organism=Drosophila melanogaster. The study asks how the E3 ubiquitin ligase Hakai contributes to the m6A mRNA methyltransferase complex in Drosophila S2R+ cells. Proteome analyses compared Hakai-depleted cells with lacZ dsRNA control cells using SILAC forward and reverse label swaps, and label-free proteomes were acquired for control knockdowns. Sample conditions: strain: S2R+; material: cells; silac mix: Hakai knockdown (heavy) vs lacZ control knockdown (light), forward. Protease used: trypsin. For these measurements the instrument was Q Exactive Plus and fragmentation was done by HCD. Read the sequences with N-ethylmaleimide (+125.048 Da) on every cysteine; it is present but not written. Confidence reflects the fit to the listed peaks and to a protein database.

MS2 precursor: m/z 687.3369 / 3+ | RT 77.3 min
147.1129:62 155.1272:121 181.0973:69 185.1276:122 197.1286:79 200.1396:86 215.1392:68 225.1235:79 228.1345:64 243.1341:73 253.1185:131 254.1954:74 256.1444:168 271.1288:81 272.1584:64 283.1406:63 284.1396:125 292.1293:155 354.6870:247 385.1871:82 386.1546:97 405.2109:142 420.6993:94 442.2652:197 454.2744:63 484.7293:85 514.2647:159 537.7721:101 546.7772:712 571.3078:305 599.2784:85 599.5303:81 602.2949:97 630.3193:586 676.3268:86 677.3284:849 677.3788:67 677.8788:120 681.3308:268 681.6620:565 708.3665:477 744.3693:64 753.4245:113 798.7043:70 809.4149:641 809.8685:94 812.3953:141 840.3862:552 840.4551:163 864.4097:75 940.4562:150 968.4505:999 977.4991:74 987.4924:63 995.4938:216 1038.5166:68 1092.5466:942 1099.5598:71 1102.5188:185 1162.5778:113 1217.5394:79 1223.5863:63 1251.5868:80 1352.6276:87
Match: R[Label:13C(6)15N(4)]AEFYYQPWTHEAVSR[Label:13C(6)15N(4)] (99%)
Formula: C82[13C]12H130N18[15N]8O26; Calculated monoisotopic mass: 2058.9815 Da; Share of listed intensity explained: 73%; Bonds covered: 11 of 15; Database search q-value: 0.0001; Observed mass: 2058.989 Da; Order not shown by the fragments: R1-F4, A13-V14
Peak annotations:
ion	m/z
b7	968.4505
y9	1092.5466
b5	677.3284
y9²⁺	546.7772
y7	809.4149
prec-NH3³⁺	681.6620
b6	840.3862
y6	708.3665
y5	571.3078
prec-H2O³⁺	681.3308
y6²⁺	354.6870
y8	995.4938
y4	442.2652
internal PW-CO	256.1444
b4	514.2647
internal YQ	292.1293
a7	940.4562
y7²⁺	405.2109
a6	812.3953
internal PW	284.1396
y1	185.1276
y9-H2O²⁺	537.7721
y10-NH3²⁺	602.2949
b12²⁺	809.8685
b6²⁺	420.6993
b10	1352.6276
b7²⁺	484.7293
internal PWT	385.1871
b9	1251.5868
y2	272.1584
a9	1223.5863